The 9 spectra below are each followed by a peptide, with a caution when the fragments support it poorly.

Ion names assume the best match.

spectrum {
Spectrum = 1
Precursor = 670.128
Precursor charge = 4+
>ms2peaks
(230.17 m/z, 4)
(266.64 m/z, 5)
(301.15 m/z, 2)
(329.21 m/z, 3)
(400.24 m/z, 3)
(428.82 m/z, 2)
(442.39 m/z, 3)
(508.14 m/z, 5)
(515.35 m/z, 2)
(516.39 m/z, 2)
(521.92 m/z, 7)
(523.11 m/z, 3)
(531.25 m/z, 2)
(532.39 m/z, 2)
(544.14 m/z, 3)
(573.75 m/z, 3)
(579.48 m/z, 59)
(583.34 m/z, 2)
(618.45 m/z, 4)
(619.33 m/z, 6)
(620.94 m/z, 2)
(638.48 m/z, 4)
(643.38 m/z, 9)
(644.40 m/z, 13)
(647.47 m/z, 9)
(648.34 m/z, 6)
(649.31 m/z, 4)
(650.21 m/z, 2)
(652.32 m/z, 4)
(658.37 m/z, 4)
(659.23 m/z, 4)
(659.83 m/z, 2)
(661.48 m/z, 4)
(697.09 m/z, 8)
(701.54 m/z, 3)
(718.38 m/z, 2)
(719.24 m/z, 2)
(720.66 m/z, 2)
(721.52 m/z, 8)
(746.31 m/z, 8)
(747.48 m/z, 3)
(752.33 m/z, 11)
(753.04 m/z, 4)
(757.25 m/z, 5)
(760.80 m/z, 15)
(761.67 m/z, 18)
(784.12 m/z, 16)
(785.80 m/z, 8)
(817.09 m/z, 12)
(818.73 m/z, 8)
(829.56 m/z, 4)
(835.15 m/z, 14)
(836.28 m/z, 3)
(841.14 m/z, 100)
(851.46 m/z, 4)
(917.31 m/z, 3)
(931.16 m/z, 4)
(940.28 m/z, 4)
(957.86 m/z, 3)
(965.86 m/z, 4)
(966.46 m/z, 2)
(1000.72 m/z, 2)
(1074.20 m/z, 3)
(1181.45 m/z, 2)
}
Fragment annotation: 532.39 y2+ +K(tmt)R, 661.48 y3+ +E, 718.38 y4+ +G, 697.09 y11++, 760.80 y12++ +Q, 818.73 y13++ +D, 746.31 y16+++ +K(tmt)GW, 784.12 y17+++ +I, 329.21 b1+ +(tmt)-V, 442.39 b2+ +I, 579.48 b6++, 721.52 b9++ +QGV, 835.15 b17+++, 515.35 y2-NH3+, 644.40 y3-NH3+, 301.15 a1+, 643.38 b7++ or y3-H2O+, 752.33 y12-H2O++ or y12-NH3++
Candidate: (tmt)-VIK(tmt)GWDQGVAGMC(cam)VGEK(tmt)R
Reliability: 0.99

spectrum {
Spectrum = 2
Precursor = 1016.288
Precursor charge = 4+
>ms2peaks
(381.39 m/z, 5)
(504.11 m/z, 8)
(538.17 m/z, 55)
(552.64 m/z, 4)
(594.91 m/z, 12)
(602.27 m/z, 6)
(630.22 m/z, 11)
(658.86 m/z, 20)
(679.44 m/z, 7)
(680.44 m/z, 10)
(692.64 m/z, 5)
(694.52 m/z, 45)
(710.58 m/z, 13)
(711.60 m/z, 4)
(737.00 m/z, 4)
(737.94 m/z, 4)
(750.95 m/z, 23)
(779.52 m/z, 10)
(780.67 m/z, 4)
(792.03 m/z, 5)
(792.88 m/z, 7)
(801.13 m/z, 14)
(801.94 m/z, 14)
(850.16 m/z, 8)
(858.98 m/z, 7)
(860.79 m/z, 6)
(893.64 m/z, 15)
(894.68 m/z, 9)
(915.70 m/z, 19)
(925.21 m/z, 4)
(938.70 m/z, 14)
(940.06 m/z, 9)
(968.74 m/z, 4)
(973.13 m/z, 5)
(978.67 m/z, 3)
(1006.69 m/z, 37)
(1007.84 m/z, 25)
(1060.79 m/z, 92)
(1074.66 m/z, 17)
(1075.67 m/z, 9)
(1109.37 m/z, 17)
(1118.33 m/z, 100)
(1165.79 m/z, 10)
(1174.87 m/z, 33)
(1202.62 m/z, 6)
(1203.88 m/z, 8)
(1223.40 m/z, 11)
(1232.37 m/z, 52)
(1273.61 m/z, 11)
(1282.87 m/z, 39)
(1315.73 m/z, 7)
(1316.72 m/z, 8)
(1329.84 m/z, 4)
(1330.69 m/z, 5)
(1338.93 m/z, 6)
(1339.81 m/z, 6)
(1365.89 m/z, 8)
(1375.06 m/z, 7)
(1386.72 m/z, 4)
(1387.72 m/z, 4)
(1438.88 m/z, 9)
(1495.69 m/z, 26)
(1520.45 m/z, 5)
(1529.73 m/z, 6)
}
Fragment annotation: no ion series assigned
Candidate: unknown

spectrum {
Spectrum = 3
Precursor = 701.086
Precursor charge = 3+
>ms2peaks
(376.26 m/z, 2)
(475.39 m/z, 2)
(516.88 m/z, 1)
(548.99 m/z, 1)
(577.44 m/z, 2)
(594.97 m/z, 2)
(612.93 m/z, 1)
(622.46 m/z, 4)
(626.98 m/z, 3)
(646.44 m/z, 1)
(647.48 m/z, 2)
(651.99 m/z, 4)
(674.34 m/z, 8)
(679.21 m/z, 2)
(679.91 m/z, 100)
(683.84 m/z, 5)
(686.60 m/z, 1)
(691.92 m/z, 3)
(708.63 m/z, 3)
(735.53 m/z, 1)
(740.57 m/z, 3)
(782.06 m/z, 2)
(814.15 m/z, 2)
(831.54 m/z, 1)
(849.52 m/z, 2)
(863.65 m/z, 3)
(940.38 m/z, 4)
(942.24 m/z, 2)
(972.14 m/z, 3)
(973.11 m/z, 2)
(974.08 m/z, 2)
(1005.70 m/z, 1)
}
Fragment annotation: no ion series assigned
Candidate: unidentified

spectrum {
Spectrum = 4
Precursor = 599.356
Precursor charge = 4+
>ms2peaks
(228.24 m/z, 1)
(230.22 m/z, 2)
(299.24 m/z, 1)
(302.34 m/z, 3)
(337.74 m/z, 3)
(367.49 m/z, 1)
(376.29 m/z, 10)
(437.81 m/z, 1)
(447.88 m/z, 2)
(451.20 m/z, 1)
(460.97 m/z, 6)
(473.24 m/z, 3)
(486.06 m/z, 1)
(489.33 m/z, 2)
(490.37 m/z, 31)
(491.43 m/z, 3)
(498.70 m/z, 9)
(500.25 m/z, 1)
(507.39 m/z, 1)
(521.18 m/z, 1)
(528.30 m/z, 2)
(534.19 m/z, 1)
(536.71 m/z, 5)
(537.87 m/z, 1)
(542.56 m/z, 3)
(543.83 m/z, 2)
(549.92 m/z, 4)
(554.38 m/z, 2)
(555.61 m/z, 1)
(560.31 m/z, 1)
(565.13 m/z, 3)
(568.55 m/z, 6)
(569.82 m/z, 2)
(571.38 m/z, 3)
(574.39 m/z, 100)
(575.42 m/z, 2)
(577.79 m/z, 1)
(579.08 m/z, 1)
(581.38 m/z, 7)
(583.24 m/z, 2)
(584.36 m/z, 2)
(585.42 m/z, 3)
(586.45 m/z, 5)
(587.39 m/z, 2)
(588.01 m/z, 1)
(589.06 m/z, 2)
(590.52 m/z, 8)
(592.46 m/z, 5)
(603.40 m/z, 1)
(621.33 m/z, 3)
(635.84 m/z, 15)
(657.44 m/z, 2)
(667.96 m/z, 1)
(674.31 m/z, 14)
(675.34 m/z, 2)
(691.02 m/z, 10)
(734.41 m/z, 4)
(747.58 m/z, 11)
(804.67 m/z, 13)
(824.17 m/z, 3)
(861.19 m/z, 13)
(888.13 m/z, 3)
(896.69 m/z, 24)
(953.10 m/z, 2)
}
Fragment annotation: 376.29 y1+ +K(tmt), 490.37 y2+ +N, 674.31 y4+ +AL, 337.74 y4++, 621.33 b3+ +(tmt)-VEY, 734.41 b4+ +I, 691.02 b7++ +C(cam)EK(tmt), 747.58 b8++ +I, 804.67 b9++ +N, 861.19 b10++ +I, 896.69 b11++ +A, 953.10 b12++ +L, 585.42 y3-H2O+, 491.43 y2+ isotope, 675.34 y4+ isotope
Candidate: (tmt)-VEYIC(cam)EK(tmt)INIALNK(tmt)
Reliability: 0.99

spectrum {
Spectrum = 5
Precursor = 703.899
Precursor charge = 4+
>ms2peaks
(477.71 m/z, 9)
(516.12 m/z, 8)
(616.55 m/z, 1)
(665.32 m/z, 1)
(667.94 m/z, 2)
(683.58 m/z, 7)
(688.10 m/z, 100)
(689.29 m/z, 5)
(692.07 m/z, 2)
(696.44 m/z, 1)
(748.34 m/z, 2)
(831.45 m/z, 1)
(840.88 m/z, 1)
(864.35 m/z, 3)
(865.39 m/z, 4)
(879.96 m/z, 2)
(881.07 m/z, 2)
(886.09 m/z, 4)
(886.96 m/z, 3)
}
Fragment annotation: no ion series assigned
Candidate: unidentified

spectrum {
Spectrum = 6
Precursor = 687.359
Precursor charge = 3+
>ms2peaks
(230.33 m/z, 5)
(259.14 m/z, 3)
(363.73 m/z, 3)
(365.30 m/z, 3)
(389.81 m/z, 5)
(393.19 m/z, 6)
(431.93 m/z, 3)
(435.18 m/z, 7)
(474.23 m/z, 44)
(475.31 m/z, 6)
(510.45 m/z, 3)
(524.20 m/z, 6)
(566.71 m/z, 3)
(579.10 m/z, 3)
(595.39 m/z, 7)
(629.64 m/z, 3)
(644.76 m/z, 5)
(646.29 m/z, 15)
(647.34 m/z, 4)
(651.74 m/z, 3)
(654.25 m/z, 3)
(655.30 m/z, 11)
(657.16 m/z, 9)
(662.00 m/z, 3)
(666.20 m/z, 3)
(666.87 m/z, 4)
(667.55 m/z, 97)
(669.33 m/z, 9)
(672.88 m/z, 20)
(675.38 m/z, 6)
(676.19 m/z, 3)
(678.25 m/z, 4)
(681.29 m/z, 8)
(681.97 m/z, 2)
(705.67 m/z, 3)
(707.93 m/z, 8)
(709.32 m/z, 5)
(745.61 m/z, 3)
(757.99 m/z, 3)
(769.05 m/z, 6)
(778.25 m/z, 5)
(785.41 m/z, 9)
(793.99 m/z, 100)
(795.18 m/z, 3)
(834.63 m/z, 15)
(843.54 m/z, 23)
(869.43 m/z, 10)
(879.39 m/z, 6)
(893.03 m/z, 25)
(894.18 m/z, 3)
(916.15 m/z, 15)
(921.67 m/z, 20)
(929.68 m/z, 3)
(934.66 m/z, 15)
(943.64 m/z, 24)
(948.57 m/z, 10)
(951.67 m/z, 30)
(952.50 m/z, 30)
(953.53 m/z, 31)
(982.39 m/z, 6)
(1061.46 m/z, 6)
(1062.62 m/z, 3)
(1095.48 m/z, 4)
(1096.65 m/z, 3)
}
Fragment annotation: 474.23 y4+, 646.29 y6+ +GD, 769.05 y13++, 393.19 b1+ +(tmt)-Y, 524.20 b2+ +M, 595.39 b3+ +A, 709.32 b4+ +N, 869.43 b5+ +C(cam), 982.39 b6+ +L, 1095.48 b7+ +L, 707.93 b9++ +YR, 793.99 b11++ +GD, 843.54 b12++ +V, 893.03 b13++ +V, 943.64 b14++ +T, 259.14 y2-NH3+, 948.57 y8-NH3+, 667.55 y11-H2O++, 934.66 b14-H2O++, 365.30 a1+, 834.63 y14++ or b12-H2O++, 475.31 y4+ isotope, 647.34 y6+ isotope, 1096.65 b7+ isotope
Candidate: (tmt)-YMANC(cam)LLYRGDVVTR
Reliability: 0.99

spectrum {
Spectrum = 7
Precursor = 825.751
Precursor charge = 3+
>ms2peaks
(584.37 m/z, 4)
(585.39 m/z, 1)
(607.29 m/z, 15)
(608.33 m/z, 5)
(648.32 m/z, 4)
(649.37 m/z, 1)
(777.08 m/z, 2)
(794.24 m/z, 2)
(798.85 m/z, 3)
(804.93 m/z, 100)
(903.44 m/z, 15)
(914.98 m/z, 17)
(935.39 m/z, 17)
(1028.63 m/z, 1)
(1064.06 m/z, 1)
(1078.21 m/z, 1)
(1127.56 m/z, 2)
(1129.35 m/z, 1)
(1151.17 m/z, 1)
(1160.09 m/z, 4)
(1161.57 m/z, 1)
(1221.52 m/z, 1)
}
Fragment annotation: no ion series assigned
Candidate: unknown

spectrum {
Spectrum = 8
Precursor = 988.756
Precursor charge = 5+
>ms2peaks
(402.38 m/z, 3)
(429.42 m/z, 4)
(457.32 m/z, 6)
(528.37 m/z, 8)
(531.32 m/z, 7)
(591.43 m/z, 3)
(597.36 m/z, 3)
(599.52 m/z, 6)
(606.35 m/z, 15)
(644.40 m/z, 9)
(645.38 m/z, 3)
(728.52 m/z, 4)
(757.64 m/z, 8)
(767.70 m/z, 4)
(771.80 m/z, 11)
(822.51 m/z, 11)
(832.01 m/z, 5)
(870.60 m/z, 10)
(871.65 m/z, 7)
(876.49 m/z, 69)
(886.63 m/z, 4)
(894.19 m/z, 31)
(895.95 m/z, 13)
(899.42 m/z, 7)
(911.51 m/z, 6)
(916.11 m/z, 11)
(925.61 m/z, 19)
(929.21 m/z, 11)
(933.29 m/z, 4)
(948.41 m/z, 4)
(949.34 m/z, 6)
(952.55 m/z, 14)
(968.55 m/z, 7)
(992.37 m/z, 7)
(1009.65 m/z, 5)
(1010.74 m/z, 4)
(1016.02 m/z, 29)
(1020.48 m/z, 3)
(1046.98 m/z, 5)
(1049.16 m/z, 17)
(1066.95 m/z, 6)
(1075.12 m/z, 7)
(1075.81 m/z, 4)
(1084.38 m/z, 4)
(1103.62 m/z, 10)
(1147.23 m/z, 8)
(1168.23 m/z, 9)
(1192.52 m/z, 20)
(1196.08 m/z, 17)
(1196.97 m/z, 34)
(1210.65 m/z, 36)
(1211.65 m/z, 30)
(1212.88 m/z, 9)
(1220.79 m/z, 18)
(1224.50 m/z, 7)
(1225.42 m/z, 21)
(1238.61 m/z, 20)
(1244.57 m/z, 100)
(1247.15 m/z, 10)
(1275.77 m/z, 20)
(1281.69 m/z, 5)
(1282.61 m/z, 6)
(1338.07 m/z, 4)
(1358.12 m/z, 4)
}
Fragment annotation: no ion series assigned
Candidate: unknown

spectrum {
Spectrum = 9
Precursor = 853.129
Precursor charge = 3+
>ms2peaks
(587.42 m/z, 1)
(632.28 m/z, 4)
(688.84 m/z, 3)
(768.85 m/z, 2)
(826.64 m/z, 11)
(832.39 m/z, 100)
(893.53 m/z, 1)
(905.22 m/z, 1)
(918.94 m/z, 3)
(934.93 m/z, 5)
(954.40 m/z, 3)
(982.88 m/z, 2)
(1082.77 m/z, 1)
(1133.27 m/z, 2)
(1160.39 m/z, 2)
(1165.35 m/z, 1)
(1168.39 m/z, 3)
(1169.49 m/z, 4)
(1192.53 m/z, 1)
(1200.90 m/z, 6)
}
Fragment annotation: 826.64 y11++, 688.84 b8++, 768.85 b9++ +C(cam), 918.94 b12++ +EGN, 954.40 b13++ +A, 982.88 b14++ +G
Candidate: (tmt)-TAENFLK(tmt)LC(cam)EGNAGM(ox)AK(tmt)
Reliability: 0.99

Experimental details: The specimen is from Saccharomyces cerevisiae. Yeast proteome changes during the heat shock response were quantified with TMT 2-plex labelling to assess the precision of peptide-level quantitation using multinotch MS3. Each labelled mix combines two conditions, was fractionated by basic-pH reversed-phase chromatography, and was analysed as a series of fractions; three such experiments were run. Fragments were measured at unit resolution, so match them within 0.5 m/z.